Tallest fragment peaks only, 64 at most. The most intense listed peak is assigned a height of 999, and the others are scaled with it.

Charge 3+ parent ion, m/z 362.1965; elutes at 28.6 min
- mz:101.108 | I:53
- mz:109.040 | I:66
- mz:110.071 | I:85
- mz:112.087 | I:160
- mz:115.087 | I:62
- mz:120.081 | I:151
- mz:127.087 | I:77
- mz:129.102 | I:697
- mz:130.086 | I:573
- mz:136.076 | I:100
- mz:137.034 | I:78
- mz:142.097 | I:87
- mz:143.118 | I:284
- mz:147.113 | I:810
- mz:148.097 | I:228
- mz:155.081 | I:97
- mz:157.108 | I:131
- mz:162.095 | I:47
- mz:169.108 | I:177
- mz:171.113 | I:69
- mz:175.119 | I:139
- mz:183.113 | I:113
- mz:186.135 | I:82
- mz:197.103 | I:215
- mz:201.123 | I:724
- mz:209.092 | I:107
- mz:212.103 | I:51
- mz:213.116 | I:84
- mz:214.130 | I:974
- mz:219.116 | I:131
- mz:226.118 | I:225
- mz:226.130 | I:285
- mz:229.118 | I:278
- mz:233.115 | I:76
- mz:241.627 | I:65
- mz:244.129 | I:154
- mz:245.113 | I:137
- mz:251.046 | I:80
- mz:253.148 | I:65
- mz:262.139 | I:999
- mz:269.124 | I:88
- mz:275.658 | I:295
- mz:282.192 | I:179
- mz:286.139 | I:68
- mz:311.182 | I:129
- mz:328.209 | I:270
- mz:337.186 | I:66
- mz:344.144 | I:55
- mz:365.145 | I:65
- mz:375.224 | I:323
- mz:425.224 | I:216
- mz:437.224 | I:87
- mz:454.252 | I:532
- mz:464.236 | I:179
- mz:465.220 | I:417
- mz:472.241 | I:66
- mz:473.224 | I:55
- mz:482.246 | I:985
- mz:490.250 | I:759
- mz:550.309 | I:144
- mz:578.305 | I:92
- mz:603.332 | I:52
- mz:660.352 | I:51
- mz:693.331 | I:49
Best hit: RGPNGLDLDK
Probability: 99%
Chemical formula: C45H77N15O16
Error: +0.4 ppm
Backbone bonds with an ion: 8 of 9
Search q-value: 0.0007
Specificity: one end was not made by the enzyme
Peak assignments: 147.113 -> y1 | 262.139 -> y2 | 375.224 -> y3 | 490.250 -> y4 | 603.332 -> y5 | 660.352 -> y6 | 214.130 -> b2 | 311.182 -> b3 | 425.224 -> b4 | 213.116 -> b4²⁺ | 482.246 -> b5 | 241.627 -> b5²⁺ | 129.102 -> y1-H2O | 130.086 -> y1-NH3 | 244.129 -> y2-H2O | 245.113 -> y2-NH3 | 472.241 -> y4-H2O | 473.224 -> y4-NH3 | 197.103 -> b2-NH3 | 464.236 -> b5-H2O | 465.220 -> b5-NH3 | 233.115 -> b5-NH3²⁺ | 578.305 -> b6-NH3 | 693.331 -> b7-NH3 | 186.135 -> a2 | 454.252 -> a5 | 127.087 -> internal GP-CO | 143.118 -> internal GL-CO | 155.081 -> internal GP | 171.113 -> internal GL | 201.123 -> internal LD-CO | 212.103 -> internal PN | 229.118 -> internal LD | 269.124 -> internal GPN | 286.139 -> internal GLD | 344.144 -> internal DLD | 101.108 -> imm K | 112.087 -> imm R-NH3

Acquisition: This sample is of Synechococcus elongatus PCC 7942 = FACHB-805 origin. Recorded for this sample: strain: PCC 7942; material: isolated thylakoid membranes; genotype: wild type; medium: BG11; treatment: growth light (40 µmol photons m-2 s-1); time: 14 days. Digestion protease: trypsin. Which instrument? Q Exactive.